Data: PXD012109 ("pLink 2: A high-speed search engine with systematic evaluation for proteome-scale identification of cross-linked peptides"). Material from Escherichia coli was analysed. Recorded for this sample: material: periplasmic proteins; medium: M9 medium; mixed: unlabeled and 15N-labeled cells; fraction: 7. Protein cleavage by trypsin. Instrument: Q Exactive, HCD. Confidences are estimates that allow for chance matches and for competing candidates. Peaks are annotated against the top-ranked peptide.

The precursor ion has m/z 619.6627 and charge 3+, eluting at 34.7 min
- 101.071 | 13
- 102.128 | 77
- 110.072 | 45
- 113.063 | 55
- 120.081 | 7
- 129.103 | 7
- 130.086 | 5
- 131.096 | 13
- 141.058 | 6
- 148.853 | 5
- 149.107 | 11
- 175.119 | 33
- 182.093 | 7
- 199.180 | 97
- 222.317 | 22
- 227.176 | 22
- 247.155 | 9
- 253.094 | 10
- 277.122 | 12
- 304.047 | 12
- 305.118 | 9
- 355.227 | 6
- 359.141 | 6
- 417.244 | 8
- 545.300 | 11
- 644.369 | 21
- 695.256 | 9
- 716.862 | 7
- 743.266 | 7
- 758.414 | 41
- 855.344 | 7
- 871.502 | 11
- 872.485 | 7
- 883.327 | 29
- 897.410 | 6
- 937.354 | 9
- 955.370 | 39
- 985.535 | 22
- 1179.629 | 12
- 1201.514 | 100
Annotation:
- 175.119: y1 +R
- 417.244: y3 +LE
- 545.300: y4 +Q
- 644.369: y5 +V
- 758.414: y6 +N
- 871.502: y7 +L
- 985.535: y8 +N
- 1179.629: y10 +GH
- 227.176: b2 +II
- 355.227: b3 +Q
- 199.180: a2
- 101.071: imm Q
- 110.072: imm H
ID: IIQAHDGHNLNVQLER
ID confidence: 99%
Lower-ranked matches: nothing close
Mods: none
Formula: C79H129N27O25
Calculated monoisotopic mass: 1855.9653 Da
Error: +0.5 ppm
Explained intensity: 41%
Protein match: Energy-dependent translational throttle protein EttA (ettA, P0A9W4)
Residues: 131-146
Species: Escherichia coli
Precursor neutral mass: 1855.966 Da